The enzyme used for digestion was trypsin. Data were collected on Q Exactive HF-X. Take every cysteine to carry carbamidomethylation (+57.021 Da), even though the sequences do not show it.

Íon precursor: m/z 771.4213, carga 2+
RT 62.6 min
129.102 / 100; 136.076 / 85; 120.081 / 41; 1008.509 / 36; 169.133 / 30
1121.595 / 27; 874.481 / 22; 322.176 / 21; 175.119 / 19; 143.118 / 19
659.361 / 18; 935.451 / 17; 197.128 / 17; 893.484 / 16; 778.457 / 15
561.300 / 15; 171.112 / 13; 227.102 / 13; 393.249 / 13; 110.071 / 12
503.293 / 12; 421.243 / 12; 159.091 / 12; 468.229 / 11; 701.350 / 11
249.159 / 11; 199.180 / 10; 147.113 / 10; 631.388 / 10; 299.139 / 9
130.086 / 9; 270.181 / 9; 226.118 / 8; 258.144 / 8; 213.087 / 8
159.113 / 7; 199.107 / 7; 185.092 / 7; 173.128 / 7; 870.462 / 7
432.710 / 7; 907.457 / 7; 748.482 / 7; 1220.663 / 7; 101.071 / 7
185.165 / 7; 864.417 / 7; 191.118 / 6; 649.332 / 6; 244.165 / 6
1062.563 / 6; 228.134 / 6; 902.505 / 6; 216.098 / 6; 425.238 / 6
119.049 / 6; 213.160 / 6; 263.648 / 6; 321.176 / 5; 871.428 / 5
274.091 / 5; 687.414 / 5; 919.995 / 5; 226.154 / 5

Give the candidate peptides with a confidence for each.
[Gln->pyro-Glu]-QLPVLDDFKTQVR
ID confidence: 0.99

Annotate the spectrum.
175.119 y1 +R; 503.293 y4 +TQV; 631.388 y5 +K; 778.457 y6 +F; 893.484 y7 +D; 1008.509 y8 +D; 1121.595 y9 +L; 561.300 y9^2; 1220.663 y10 +V; 659.361 y11^2 +P; 322.176 b3 +[Gln->pyro-Glu]-QLP; 421.243 b4 +V; 197.128 a2; 393.249 a4; 425.238 int PVLD; 101.071 immonium Q; 120.081 immonium F

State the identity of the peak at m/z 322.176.
m/z: 322.176 | Ion: b3 | Description: the first 3 residues (QLP), charge 1+

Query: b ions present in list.
b3 and b4.

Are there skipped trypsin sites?
Count: 1. Location: after K9.

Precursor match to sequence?
Calc. m/z 771.4197, error +2.0 ppm.